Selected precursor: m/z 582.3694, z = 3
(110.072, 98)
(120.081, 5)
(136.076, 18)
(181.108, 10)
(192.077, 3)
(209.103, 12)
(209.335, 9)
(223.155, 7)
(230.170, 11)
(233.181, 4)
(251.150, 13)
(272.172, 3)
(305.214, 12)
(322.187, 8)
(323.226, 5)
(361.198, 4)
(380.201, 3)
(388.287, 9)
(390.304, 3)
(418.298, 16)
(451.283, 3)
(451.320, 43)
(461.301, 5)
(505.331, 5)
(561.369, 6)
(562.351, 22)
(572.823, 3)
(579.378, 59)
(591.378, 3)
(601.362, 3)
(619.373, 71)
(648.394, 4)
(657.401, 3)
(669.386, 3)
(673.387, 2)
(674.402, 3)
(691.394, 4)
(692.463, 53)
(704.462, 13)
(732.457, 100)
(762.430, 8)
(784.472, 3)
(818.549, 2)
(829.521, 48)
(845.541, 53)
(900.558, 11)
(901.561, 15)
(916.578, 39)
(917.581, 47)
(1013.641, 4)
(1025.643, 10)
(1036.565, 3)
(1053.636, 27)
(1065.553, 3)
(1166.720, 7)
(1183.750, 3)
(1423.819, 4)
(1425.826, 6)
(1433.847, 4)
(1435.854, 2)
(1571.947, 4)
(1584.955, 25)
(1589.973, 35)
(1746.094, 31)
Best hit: [TMTpro]-LSNLIAHLQK[TMTpro]
How sure: confident
Mods: a TMTpro tag on the N-terminus and a TMTpro tag on K10
Calculated mass: 1744.0856 Da
Bond coverage: 9 of 9
Protein: Caspase recruitment domain-containing protein 19 (CARD19, A0A9F2R317)
Protein positions: 65-74
Organism: Python bivittatus
Observed mass: 1744.086 Da
Peak identities:
(110.072, 98) H immonium
(120.081, 5) n/a
(136.076, 18) n/a
(181.108, 10) AH-CO internal
(192.077, 3) n/a
(209.103, 12) AH internal
(209.335, 9) n/a
(223.155, 7) HL-CO internal
(230.170, 11) n/a
(233.181, 4) n/a
(251.150, 13) HL internal
(272.172, 3) n/a
(305.214, 12) intact tag
(322.187, 8) IAH internal
(323.226, 5) n/a
(361.198, 4) n/a
(380.201, 3) n/a
(388.287, 9) n/a
(390.304, 3) a1
(418.298, 16) b1
(451.283, 3) n/a
(451.320, 43) y1
(461.301, 5) n/a
(505.331, 5) b2
(561.369, 6) y2-H2O
(562.351, 22) y2-NH3
(572.823, 3) n/a
(579.378, 59) y2
(591.378, 3) a3
(601.362, 3) b3-H2O
(619.373, 71) b3
(648.394, 4) n/a
(657.401, 3) n/a
(669.386, 3) n/a
(673.387, 2) n/a
(674.402, 3) n/a
(691.394, 4) n/a
(692.463, 53) y3
(704.462, 13) a4
(732.457, 100) b4
(762.430, 8) n/a
(784.472, 3) n/a
(818.549, 2) n/a
(829.521, 48) y4
(845.541, 53) b5
(900.558, 11) y5
(901.561, 15) n/a
(916.578, 39) b6
(917.581, 47) n/a
(1013.641, 4) y6
(1025.643, 10) a7
(1036.565, 3) n/a
(1053.636, 27) b7
(1065.553, 3) n/a
(1166.720, 7) b8
(1183.750, 3) n/a
(1423.819, 4) n/a
(1425.826, 6) n/a
(1433.847, 4) n/a
(1435.854, 2) n/a
(1571.947, 4) n/a
(1584.955, 25) n/a
(1589.973, 35) n/a
(1746.094, 31) n/a

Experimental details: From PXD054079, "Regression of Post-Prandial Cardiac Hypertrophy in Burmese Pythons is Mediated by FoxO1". The biological material was derived from Python bivittatus. Sample details: material: heart ventricle tissue; mixed: pooled feeding timepoints (TMT multiplex). Digestion enzyme: trypsin. The mass spectrometer used for acquisition was Q Exactive HF-X. Fragment m/z values are singly charged equivalents where a charge could be assigned, and as recorded otherwise.